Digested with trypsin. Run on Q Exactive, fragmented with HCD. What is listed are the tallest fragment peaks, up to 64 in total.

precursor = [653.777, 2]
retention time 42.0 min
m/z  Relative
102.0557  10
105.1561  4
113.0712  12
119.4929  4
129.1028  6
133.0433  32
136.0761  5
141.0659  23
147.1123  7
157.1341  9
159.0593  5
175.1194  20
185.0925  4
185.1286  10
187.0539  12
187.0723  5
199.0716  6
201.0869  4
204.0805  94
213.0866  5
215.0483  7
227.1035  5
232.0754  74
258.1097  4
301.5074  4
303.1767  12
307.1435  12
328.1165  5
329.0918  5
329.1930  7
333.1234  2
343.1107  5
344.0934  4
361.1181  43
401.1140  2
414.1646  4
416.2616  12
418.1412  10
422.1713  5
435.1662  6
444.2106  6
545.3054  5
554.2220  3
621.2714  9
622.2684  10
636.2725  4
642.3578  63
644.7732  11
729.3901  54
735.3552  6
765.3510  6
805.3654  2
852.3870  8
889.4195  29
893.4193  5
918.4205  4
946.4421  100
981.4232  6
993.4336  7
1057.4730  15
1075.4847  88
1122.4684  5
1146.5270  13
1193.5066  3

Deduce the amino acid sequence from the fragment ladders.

The precursor m/z of 653.777 at charge 2+ translates to a neutral mass of 1305.539 Da.

The y-ion series, read from the C-terminus, with a start of 19.018 (water plus a proton):
y1 175.1194: +156.1016 = R
y2 303.1767: +128.0573 = Q
y3 416.2616: +113.0849 = L/I
y4 545.3054: +129.0438 = E
y5 642.3578: +97.0524 = P
y6 729.3901: +87.0323 = S
y7 889.4195: +160.0294 = C(+57.02)
y8 946.4421: +57.0226 = G
y9 1075.4847: +129.0426 = E
y10 1146.5270: +71.0423 = A
The gap from the last y ion to the whole peptide (MH+) is 160.02, which corresponds to C(+57.02)

In the b series, reading runs from the N-terminus and begins at a proton (1.007):
b2 232.0754: +231.0681 = a gap that could be A + C(+57.02)
b3 361.1181: +129.0427 = E
b4 418.1412: +57.0231 = G

The match is the peptide C[Carbamidomethyl]AEGC[Carbamidomethyl]SPELQR. Its calculated mass is 1305.544 Da. Caveat: nothing in these steps tells L from I.

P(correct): 0.99
What each peak is: {"immonium E": 102.0557, "a1": 133.0433, "y1": 175.1194, "int SP": 185.0925, "int EG": 187.0723, "int AE": 201.0869, "a2": 204.0805, "int PE": 227.1035, "b2": 232.0754, "int AEG": 258.1097, "y2": 303.1767, "a3": 333.1234, "b3-H2O": 343.1107, "b3": 361.1181, "y3": 416.2616, "b4": 418.1412, "y4": 545.3054, "y5": 642.3578, "p-H2O++": 644.7732, "y6": 729.3901, "y7": 889.4195, "y8": 946.4421, "y9-H2O": 1057.4730, "y9": 1075.4847, "y10": 1146.5270}